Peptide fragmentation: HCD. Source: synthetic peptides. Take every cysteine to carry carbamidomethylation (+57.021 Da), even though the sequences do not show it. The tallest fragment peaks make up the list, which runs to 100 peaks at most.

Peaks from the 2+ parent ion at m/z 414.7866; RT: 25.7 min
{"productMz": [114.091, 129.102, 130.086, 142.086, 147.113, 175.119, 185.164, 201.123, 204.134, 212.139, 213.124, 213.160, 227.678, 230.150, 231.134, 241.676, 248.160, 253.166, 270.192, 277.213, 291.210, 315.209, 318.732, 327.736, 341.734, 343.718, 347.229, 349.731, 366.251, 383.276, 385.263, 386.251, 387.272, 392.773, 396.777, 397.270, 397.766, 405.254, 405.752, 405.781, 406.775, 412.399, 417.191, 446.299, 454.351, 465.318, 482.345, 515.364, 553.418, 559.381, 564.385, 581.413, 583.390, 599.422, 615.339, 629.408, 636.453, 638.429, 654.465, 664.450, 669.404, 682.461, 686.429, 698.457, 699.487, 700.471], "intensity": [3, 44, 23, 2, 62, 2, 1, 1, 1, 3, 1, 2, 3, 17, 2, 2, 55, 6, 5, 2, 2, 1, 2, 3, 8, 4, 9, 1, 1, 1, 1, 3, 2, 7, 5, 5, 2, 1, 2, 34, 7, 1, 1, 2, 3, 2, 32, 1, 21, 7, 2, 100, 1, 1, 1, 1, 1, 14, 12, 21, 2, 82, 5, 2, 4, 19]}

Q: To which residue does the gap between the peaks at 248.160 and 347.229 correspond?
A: Gap: 99.069 | Match: valine (V) | Residue mass: 99.068

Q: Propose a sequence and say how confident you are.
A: IRLVVTK
ID confidence: almost certain, 98%

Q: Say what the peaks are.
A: 129.102 y1-18 | 130.086 y1-17 | 147.113 y1 | 185.164 int. LV-28 | 201.123 int. VT | 213.160 int. LV | 230.150 y2-18 | 231.134 y2-17 | 241.676 b4^2 | 248.160 y2 | 253.166 b2-17 | 270.192 b2 | 291.210 b5^2 | 341.734 b6^2 | 347.229 y3 | 349.731 y6-17^2 | 366.251 b3-17 | 383.276 b3 | 405.781 parent-18^2 | 446.299 y4 | 454.351 a4 | 465.318 b4-17 | 482.345 b4 | 553.418 a5 | 559.381 y5 | 564.385 b5-17 | 581.413 b5 | 654.465 a6 | 664.450 b6-18 | 682.461 b6 | 698.457 y6-17

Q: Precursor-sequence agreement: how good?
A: The calculated m/z is 414.7869, so the error is -0.8 ppm.

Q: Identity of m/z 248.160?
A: m/z 248.160, ion y2, the last 2 residues (TK), charge 1+.

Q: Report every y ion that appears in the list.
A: y1, y2, y3, y4 and y5.

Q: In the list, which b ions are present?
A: b2, b3, b4, b5 and b6.